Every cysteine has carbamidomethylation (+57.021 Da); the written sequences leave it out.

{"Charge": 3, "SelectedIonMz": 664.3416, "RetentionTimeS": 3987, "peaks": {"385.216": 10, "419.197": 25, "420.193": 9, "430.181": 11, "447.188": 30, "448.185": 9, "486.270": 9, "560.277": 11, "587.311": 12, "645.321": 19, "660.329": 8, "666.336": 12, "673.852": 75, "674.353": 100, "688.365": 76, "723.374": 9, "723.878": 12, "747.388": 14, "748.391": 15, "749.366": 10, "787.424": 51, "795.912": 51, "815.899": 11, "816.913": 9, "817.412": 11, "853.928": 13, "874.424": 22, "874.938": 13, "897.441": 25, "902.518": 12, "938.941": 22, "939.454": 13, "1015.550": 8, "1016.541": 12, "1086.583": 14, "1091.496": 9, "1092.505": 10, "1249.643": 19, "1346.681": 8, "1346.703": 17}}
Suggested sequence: none found

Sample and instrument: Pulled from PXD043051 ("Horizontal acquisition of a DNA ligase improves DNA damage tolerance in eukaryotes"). The specimen is from Adineta vaga. Conditions of this sample: material: whole animal soluble protein extract. Peptides were generated by digestion with trypsin. The instrument was timsTOF Pro.